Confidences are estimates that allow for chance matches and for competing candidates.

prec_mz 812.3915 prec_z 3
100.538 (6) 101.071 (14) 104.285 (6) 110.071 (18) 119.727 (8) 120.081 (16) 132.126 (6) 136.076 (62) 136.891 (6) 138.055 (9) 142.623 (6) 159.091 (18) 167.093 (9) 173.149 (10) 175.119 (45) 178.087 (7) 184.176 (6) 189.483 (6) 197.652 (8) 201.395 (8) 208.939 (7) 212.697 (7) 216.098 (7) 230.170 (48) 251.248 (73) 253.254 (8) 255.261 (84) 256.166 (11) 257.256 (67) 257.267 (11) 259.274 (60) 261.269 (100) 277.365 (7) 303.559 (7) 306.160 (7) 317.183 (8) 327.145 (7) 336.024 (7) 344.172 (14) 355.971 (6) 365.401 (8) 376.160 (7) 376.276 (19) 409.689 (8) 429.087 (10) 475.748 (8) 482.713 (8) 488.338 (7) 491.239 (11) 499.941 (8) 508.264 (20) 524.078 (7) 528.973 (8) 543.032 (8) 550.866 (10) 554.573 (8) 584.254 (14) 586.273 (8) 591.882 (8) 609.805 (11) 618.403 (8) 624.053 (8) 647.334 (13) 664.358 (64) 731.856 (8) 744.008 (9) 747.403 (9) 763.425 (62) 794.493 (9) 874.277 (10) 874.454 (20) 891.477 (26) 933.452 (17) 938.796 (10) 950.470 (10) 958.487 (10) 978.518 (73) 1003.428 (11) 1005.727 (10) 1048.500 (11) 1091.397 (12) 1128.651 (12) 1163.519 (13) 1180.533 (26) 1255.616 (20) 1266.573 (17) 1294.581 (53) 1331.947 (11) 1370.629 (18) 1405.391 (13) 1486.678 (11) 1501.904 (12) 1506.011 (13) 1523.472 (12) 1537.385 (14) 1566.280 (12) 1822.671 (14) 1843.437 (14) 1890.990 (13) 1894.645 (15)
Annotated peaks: Q immonium at 101.071, F immonium at 120.081, Y immonium at 136.076, W immonium at 159.091, y1 at 175.119, intact tag at 230.170, VGV internal at 256.166, y2-NH3 at 344.172, b6^2 at 475.748, y3-NH3 at 491.239, y3 at 508.264, y5-NH3 at 647.334, y5 at 664.358, b4-NH3 at 747.403, y6 at 763.425, y7-NH3 at 874.454, y7 at 891.477, b6-NH3 at 933.452, y8 at 978.518, b7-NH3 at 1048.500, b8-NH3 at 1163.519, b8 at 1180.533, y10 at 1255.616, b9 at 1294.581, y11 at 1370.629
Matches:
  (tmt)-RYNTADDDNYSQVGVFWR [0.99]
PTMs: a TMT 6/10/11-plex tag on the N-terminus
Elemental formula: C105[13C]4H156N29[15N]O34
Calculated monoisotopic mass: 2434.1505 Da
Precursor mass error: +0.9 ppm
Explained intensity: 40%
Bonds covered: 10 of 17
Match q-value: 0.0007
Source protein: Catalase (MGAL_10B010952, A0A8B6BJ32)
Measured neutral mass: 2434.153 Da

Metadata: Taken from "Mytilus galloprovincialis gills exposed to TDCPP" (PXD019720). Derived from Mytilus galloprovincialis. Cleavage enzyme: trypsin. The mass spectrometer used for acquisition was LTQ Orbitrap Elite.